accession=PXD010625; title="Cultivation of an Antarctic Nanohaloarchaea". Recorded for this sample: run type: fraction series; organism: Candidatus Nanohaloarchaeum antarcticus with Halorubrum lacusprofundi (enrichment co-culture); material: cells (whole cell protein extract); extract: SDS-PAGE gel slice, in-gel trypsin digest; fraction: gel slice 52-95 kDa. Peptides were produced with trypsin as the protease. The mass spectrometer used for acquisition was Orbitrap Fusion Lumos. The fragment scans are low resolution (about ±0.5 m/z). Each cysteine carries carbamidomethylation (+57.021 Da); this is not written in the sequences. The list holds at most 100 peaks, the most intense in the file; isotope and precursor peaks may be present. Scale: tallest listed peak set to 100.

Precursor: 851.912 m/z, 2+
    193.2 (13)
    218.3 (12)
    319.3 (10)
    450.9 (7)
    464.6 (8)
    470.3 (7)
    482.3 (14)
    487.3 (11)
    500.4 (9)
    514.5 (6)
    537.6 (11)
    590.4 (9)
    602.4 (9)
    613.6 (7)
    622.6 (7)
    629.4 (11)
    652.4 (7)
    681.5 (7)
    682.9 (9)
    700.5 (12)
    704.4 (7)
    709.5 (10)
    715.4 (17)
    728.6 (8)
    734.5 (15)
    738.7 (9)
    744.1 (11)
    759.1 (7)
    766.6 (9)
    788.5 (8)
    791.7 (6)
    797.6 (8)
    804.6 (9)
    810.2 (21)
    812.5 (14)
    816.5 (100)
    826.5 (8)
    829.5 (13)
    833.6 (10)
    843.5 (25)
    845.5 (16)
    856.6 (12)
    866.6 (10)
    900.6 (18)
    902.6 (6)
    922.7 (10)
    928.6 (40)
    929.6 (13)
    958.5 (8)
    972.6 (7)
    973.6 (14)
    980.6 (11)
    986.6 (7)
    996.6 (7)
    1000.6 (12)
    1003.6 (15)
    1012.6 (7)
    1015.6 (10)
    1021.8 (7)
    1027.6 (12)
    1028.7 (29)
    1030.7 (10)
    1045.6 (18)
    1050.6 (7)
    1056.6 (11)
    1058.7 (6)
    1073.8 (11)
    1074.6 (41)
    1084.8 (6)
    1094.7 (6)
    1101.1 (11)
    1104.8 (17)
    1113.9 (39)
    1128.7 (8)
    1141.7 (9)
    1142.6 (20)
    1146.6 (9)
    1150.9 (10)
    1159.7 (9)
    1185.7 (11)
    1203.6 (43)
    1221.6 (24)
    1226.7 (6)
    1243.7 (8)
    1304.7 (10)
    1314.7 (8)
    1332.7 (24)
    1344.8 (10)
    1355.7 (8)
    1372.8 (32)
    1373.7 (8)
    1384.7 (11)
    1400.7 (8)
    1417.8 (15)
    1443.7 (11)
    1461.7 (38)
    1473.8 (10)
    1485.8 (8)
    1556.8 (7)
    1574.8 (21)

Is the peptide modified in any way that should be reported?
None.

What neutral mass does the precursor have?
M = (m/z − 1.00728) × 2 = 1701.809 Da.

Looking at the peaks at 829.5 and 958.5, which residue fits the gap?
The gap equals 129.0 and corresponds to glutamate (E), which has a residue mass of 129.0.

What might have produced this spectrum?
- KLEEGTSEEAFYTAK: very strong, 99%

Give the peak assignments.
y11 1203.6; b10 1074.6; y13 1461.7; y12 1332.7; b11 1221.6; y14 1574.8; y9 1045.6; b9 1003.6; y4 or b4-H2O 482.3; y7 829.5; y9-H2O 1027.6; y2 218.3; y6 700.5; y13-H2O 1443.7; b10-H2O 1056.6; y5 629.4; b12 1384.7; y3 319.3; y10 1146.6; b4 500.4; y11++ or b11-H2O++ 602.4; y8 958.5; y10-H2O 1128.7; b13 1485.8; y12-H2O 1314.7; b9-NH3 986.6